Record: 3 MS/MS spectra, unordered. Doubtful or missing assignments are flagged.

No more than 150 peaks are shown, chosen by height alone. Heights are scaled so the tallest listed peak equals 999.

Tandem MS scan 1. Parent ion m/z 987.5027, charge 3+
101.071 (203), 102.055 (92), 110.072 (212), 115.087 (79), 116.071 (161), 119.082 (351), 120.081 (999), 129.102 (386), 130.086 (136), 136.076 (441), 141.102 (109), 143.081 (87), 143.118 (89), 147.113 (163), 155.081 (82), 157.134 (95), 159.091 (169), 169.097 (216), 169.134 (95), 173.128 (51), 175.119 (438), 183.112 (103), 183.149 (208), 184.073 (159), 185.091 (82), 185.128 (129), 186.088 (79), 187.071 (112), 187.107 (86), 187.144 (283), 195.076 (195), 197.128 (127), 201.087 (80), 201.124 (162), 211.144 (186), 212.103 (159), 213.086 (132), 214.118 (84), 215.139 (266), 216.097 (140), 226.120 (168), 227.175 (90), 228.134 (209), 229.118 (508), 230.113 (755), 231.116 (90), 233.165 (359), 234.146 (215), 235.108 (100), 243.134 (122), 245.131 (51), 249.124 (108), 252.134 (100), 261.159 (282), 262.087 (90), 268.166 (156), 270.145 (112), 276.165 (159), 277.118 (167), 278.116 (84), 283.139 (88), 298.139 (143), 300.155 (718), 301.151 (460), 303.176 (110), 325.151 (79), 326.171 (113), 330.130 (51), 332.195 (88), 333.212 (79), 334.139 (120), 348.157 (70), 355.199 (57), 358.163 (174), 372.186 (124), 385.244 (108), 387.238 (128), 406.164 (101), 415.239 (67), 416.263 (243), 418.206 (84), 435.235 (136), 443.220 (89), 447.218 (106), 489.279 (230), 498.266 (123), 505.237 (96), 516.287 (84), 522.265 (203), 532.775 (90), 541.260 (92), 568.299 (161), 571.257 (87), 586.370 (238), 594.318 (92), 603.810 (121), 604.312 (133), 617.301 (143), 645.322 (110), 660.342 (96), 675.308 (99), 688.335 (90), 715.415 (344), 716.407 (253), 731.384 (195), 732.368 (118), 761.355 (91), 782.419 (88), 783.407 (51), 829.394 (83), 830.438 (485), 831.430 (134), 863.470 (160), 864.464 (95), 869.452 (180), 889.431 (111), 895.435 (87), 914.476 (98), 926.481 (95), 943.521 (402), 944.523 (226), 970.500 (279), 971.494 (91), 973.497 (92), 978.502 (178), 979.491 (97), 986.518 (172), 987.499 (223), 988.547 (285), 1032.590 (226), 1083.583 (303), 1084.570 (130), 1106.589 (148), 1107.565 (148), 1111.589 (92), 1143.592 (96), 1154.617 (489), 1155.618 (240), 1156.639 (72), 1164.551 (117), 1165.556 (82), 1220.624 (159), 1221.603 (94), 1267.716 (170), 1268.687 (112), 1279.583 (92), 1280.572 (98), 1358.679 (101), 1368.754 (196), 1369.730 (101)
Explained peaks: 147.113 y1, 234.146 y2, 333.212 y3, 594.318 y5, 731.384 y6, 230.113 b2, 301.151 b3, 372.186 b4, 443.220 b5, 129.102 y1-H2O, 130.086 y1-NH3, 212.103 b2-H2O, 213.086 b2-NH3, 283.139 b3-H2O, 101.071 Imm-Q, 102.055 Imm-E, 110.072 Imm-H, 120.081 Imm-F, 231.116 b2 M+1
Interpretation: TQAAAEEVLNTMLEVNTGLEIHNFVSK at M+2 (about even)

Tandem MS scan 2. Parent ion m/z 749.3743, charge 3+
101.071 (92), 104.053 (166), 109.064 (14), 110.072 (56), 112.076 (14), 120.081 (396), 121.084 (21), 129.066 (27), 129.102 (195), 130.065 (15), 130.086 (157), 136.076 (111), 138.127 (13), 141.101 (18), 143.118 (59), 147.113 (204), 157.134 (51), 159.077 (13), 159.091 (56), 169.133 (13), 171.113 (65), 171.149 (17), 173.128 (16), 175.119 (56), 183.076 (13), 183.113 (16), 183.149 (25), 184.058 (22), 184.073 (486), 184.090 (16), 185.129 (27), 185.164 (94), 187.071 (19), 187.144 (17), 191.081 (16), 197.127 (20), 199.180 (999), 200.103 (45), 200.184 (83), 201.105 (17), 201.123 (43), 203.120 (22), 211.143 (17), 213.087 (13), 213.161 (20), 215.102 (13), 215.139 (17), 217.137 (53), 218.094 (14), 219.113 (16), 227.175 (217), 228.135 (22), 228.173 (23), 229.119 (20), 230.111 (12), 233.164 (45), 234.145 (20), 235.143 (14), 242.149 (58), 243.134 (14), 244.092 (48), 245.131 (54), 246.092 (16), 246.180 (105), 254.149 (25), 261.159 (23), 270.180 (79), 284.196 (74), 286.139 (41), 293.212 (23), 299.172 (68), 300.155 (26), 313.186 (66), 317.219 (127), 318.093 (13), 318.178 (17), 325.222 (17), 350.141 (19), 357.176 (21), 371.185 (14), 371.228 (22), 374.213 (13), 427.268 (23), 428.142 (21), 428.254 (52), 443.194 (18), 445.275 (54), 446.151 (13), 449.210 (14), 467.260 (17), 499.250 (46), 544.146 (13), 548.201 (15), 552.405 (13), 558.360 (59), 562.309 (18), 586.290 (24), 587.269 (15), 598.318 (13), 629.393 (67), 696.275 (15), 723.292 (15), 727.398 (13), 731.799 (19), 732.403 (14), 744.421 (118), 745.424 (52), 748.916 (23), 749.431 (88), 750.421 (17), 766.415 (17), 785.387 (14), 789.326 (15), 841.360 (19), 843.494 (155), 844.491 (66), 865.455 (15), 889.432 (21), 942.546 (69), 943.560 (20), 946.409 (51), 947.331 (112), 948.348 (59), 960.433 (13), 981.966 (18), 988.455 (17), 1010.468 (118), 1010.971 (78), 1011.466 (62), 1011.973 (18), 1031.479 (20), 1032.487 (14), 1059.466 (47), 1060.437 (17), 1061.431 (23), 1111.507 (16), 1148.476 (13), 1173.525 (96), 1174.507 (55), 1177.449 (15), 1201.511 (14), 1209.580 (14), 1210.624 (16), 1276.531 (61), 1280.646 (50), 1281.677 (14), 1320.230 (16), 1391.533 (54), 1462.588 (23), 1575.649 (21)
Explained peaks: 147.113 y1, 246.180 y2, 317.219 y3, 445.275 y4, 558.360 y5, 629.393 y6, 744.421 y7, 843.494 y8, 942.546 y9, 981.966 y18²⁺, 1010.468 y19²⁺, 227.175 b2, 284.196 b3, 841.360 b8, 988.455 b9, 1059.466 b10, 1173.525 b11, 129.102 y1-H2O, 130.086 y1-NH3, 427.268 y4-H2O, 428.254 y4-NH3, 727.398 y7-NH3, 199.180 a2, 1031.479 a10, 129.066 internal GA, 143.118 internal IG-CO, 157.134 internal AI-CO, 159.077 internal DA-CO, 171.113 internal IG, 185.129 internal AI, 187.071 internal DA, 200.103 internal QA, 215.102 internal VD, 218.094 internal NM-CO, 219.113 internal FA, 242.149 internal IQ, 246.092 internal NM, 286.139 internal VDA, 299.172 internal QAV, 300.155 internal DAI, 313.186 internal AIQ, 101.071 Imm-Q, 104.053 Imm-M, 120.081 Imm-F, 121.084 Imm-F M+1, 200.184 a2 M+1, 745.424 y7 M+1, 844.491 y8 M+1, 1010.971 y19²⁺ M+1, 1011.466 y19²⁺ M+2, 1011.973 y19²⁺ M+3, 1032.487 a10 M+1
Interpretation: IIGADSDFFANMVVDAIQAVK + a sodium ion in place of a proton (+21.982 Da) (site open) (highly likely)

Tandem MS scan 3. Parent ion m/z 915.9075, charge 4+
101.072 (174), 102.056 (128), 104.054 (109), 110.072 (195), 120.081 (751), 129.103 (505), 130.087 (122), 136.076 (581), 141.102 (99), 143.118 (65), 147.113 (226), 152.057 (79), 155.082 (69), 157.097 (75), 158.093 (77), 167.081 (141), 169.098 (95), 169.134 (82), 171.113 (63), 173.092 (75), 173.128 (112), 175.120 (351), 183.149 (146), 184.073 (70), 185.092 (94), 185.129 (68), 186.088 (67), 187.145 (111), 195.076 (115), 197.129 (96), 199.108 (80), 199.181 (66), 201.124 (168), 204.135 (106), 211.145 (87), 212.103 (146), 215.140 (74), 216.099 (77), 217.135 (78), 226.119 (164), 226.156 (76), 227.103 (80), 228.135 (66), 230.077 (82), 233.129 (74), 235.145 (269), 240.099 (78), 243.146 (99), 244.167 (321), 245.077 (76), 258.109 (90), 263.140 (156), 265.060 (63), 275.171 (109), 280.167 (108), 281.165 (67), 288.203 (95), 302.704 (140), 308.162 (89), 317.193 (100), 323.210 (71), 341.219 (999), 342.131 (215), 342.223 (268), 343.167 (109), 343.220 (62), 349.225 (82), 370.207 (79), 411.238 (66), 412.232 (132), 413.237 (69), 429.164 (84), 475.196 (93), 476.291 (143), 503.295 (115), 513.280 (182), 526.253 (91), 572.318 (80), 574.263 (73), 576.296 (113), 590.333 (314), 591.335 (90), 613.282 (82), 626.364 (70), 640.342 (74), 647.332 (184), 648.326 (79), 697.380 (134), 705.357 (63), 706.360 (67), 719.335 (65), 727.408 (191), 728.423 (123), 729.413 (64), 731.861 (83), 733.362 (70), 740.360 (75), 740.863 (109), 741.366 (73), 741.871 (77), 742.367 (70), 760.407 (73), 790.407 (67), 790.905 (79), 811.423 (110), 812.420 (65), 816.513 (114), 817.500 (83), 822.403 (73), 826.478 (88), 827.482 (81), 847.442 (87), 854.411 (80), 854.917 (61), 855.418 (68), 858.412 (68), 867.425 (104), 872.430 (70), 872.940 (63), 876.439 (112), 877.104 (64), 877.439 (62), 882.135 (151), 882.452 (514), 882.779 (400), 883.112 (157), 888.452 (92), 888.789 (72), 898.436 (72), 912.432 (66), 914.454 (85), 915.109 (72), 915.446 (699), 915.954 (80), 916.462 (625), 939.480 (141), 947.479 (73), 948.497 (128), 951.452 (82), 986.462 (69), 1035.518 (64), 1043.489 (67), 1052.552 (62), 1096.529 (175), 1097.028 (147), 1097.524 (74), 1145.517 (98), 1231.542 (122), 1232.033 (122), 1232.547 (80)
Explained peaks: 175.120 y1, 317.193 y3, 503.295 y5, 640.342 y6, 697.380 y7, 233.129 y7³⁺, 811.423 y8, 939.480 y9, 1052.552 y10, 230.077 b2, 343.167 b3, 158.093 y1-NH3, 243.146 y5-H2O²⁺, 1035.518 y10-NH3, 733.362 y14-NH3²⁺, 101.072 Imm-Q, 104.054 Imm-M, 110.072 Imm-H, 120.081 Imm-F, 136.076 Imm-Y, 812.420 y8 M+1
Interpretation: NDLMSHSTFSSGIMGNAS[Phospho]PYTTNNLQNGHSVAAR at M+1 (less likely); NDLMS[Phospho]HSTFSSGIMGNASPYTTNNLQNGHSVAAR at M+1 (less likely); NDLMSHS[Phospho]TFSSGIMGNASPYTTNNLQNGHSVAAR at M+1 (less likely); NDLMSHSTFSSGIMGNASPY[Phospho]TTNNLQNGHSVAAR at M+1 (less likely)

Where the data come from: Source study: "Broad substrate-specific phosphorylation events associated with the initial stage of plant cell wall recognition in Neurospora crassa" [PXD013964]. Species: Neurospora crassa. Protein digestion was performed with trypsin. Spectra were acquired on Q Exactive.